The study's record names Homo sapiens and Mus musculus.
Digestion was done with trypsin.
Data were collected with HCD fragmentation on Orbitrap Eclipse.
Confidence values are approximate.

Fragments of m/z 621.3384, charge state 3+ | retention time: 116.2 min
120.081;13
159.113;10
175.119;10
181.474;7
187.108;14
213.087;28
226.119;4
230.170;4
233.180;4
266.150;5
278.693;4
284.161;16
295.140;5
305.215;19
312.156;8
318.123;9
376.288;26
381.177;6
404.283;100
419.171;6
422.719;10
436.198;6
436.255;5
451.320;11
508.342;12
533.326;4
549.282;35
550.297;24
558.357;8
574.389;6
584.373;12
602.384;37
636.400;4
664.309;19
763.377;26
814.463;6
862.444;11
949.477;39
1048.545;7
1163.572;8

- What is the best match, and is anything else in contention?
  (+304.21)-VPTPDVSVVDLTC(+57.02)R (prob. 0.99)

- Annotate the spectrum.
  - 159.113: int. VS-CO
- 175.119: y1
- 187.108: int. VS
- 213.087: int. PD
- 305.215: whole tag
- 312.156: int. PDV
- 318.123: y2-NH3
- 376.288: a1
- 404.283: b1
- 419.171: y3-NH3
- 422.719: y7-H2O²⁺
- 436.198: y3
- 549.282: y4
- 574.389: a3
- 584.373: b3-H2O
- 602.384: b3
- 664.309: y5
- 763.377: y6
- 814.463: b5
- 862.444: y7
- 949.477: y8
- 1048.545: y9
- 1163.572: y10

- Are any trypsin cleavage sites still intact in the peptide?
  The peptide contains none.